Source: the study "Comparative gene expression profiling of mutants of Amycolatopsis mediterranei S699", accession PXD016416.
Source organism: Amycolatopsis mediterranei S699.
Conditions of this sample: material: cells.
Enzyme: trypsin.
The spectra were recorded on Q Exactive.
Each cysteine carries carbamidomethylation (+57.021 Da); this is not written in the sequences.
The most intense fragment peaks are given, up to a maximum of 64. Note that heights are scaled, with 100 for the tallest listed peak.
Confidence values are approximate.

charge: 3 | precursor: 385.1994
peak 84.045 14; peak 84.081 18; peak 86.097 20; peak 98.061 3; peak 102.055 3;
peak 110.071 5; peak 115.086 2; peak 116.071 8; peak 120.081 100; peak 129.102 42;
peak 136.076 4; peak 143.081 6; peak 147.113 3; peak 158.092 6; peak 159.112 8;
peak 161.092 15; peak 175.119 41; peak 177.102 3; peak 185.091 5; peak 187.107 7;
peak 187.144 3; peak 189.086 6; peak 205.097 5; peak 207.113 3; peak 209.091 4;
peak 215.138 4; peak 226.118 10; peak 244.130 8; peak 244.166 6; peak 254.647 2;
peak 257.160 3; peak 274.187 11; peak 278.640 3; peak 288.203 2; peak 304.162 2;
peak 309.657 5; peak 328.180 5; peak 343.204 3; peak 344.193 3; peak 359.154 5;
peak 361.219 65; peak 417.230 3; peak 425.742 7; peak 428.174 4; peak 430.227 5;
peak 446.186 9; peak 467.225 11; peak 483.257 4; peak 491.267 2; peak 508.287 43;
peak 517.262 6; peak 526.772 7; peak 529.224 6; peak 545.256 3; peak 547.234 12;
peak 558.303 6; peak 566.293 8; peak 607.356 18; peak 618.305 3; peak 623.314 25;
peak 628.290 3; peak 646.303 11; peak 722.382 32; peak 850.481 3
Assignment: TSDKDVFSVR
Confidence: 99%
Alternative assignments: nothing close
Modified residues: none
Calculated mass: 1152.5775 Da
Explained intensity: 66%
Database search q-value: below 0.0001
Protein: DNA-directed RNA polymerase subunit beta (rpoB, Q9L637)
Protein's organism: Amycolatopsis mediterranei
Residues the ladder does not order: none
Explained peaks: y1 at 175.12; y2 at 274.19; y3 at 361.22; y4 at 508.29; y4++ at 254.65; y5 at 607.36; y6 at 722.38; y7 at 850.48; y7++ at 425.74; y8++ at 483.26; y9++ at 526.77; b2 at 189.09; b5 at 547.23; b6 at 646.30; y1-NH3 at 158.09; y2-NH3 at 257.16; y3-H2O at 343.20; y3-NH3 at 344.19; y7-NH3++ at 417.23; b5-H2O at 529.22; b6-H2O at 628.29; a2 at 161.09; a6 at 618.31; int(SV-CO) at 159.11; int(SV) at 187.11; int(DK) at 244.13; int(DKD) at 359.15; int(SDKD) at 446.19; imm(K-NH3) at 84.08; imm(F) at 120.08